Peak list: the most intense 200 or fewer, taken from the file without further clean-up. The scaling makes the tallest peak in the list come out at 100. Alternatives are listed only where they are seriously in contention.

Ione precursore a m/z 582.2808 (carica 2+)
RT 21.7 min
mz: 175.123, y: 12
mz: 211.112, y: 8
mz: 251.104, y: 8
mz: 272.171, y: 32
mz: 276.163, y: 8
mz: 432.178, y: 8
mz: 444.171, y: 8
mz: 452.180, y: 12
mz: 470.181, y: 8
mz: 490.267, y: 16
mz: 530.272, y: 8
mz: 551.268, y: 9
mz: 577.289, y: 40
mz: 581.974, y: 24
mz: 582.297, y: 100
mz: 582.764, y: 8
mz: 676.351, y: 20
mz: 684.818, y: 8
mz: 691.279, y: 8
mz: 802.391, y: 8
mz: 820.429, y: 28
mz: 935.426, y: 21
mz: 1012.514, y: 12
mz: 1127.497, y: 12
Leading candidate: EVDGSVSSEVR, 99%
Modifications: none | Formula: C46H78N14O21 | Calculated mass: 1162.5466 Da | Bond coverage: 5 of 10 | From protein: Lipolysis-stimulated lipoprotein receptor (Lsr, Q99KG5) | Protein positions: 321-331 | Organism: Mus musculus | Measured neutral mass: 1162.547 Da | Residues whose order the peaks leave open: E1-V2, G4-S5, S8-R11
Fragment assignments: 211.112 is b2-H2O, 470.181 is b5-H2O, 490.267 is y4, 577.289 is y5, 676.351 is y6, 802.391 is y8-H2O, 820.429 is y8, 935.426 is y9

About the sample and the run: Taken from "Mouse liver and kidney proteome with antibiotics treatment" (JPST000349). Species of origin: Mus musculus. The study asks how dysbiosis (altered gut flora, for example after antibiotic treatment) changes protein levels in mouse liver and kidney, focusing on drug-metabolizing enzymes and transporters relevant to pharmacokinetics. Proteolysis was carried out with trypsin. The data come from TripleTOF 5600.